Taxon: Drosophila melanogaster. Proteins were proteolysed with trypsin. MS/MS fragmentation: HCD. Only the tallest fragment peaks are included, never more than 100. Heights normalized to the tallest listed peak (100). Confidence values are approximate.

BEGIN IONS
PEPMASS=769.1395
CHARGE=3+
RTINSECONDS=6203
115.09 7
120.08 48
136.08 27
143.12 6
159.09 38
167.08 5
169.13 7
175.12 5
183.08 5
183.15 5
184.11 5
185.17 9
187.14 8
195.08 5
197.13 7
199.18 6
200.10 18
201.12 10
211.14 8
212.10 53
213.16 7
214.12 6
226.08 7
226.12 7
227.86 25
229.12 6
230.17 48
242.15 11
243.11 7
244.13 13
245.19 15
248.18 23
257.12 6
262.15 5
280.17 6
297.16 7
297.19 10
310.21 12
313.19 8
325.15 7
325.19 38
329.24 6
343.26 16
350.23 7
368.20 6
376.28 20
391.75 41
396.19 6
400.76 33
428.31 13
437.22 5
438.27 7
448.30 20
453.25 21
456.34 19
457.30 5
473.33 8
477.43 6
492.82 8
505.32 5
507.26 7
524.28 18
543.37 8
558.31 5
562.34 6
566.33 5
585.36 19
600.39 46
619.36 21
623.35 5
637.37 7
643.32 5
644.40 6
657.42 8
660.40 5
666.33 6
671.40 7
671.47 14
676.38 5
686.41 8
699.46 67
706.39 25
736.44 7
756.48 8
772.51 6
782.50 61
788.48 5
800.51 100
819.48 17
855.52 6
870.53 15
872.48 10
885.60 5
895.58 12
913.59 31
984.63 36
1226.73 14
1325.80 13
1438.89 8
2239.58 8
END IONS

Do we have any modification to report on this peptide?
Yes, the peptide bears a TMT 6/10/11-plex tag on the N-terminus.

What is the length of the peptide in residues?
Its length is 21 residues.

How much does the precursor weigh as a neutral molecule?
The neutral mass is 2304.397 Da, from (m/z − 1.00728) × 3.

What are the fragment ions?
mz,ion
245.19,y2
343.26,b1
456.34,b2
543.37,b3
600.39,b4
699.46,b5
800.51,b6
913.59,b7
984.63,b8
1226.73,b11
1325.80,b12
1438.89,b13
782.50,b6-18
895.58,b7-18
671.47,a5
772.51,a6
885.60,a7
214.12,GGV internal
226.12,SGV-18 internal
243.11,QGG internal
244.13,SGV internal
257.12,AQG internal
310.21,VLP internal
313.19,IAQ internal
325.19,LPN internal
438.27,LPNI internal
453.25,PNIQ internal
524.28,PNIQA internal
623.35,PNIQAV internal
230.17,tag ion

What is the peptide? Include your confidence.
[+229.1629]-LLSGVTIAQGGVLPNIQAVLL
Match confidence: 99%